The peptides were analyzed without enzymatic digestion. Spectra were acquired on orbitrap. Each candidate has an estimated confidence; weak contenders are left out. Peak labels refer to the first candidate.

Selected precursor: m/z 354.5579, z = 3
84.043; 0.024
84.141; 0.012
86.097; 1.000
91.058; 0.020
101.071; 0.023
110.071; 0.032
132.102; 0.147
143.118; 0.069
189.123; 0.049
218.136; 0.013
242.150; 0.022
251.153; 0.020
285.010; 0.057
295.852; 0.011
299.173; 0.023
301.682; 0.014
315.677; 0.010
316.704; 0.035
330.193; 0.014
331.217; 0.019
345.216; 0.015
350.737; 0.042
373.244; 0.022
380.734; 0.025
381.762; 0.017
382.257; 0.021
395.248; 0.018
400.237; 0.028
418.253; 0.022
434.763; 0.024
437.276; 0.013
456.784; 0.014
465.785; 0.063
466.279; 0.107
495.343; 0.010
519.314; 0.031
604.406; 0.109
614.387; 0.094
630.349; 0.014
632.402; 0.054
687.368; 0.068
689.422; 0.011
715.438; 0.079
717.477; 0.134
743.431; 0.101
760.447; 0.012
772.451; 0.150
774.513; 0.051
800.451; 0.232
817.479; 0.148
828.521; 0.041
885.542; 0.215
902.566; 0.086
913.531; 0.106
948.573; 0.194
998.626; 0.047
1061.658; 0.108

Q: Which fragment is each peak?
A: y1 +L at 132.10 | y2 +G at 189.12 | y8 at 948.57 | b4 at 495.34 | b5 +H at 632.40 | b5^2 at 316.70 | b6^2 +I at 373.24 | b7^2 +Q at 437.28 | b8^2 +G at 465.79 | y3-18 at 299.17 | y8-17^2 at 466.28 | b5-18 at 614.39 | b8-17 at 913.53 | b8-18^2 at 456.78 | a5 at 604.41 | precursor at 1061.66 | int. IQ at 242.15 | int. PRK at 382.26 | int. PRKH at 519.31 | imm. Q-17 at 84.04 | imm. L/I at 86.10 | imm. Q at 101.07 | imm. H at 110.07

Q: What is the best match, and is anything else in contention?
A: LPRKHIQGL
Match confidence: secure, 99%